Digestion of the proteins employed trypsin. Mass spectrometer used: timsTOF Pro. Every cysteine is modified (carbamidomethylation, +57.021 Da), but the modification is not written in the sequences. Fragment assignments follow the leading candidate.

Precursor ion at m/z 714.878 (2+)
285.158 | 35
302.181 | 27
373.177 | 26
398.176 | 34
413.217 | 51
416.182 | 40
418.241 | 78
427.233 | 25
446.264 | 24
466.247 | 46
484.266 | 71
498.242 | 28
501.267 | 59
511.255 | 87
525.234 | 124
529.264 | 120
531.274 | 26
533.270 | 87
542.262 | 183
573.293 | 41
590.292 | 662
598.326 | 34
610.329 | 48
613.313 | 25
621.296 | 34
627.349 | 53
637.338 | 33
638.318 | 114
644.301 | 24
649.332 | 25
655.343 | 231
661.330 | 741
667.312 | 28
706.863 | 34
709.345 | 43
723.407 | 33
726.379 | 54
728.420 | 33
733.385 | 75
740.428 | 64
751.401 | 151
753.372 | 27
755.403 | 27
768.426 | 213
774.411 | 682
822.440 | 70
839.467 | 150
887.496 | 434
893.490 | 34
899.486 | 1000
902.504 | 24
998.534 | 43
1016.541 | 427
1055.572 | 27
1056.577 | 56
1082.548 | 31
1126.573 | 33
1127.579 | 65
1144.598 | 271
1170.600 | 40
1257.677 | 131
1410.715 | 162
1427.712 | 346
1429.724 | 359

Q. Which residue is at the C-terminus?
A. R, that is, arginine.

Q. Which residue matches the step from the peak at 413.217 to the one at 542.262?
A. The observed gap, 129.045, agrees with the residue mass of glutamate (E), 129.043.

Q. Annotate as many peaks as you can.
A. b3 at 285.158 | b4 at 413.217 | y4 at 418.241 | b5-NH3 at 525.234 | y5 at 533.270 | b5 at 542.262 | y6 at 590.292 | a6 at 627.349 | b6-H2O at 637.338 | b6-NH3 at 638.318 | y7-NH3 at 644.301 | b6 at 655.343 | y7 at 661.330 | a7 at 740.428 | b7-NH3 at 751.401 | b7 at 768.426 | y8 at 774.411 | b8-NH3 at 822.440 | b8 at 839.467 | y9 at 887.496 | y10-H2O at 998.534 | y10 at 1016.541 | b11 at 1082.548 | y11-H2O at 1126.573 | y11-NH3 at 1127.579 | y11 at 1144.598 | y12 at 1257.677

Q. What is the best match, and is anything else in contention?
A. GNIQELLAGN(+0.98)ATAR
Match probability: 99%

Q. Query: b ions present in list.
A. b3, b4, b5, b6, b7, b8 and b11.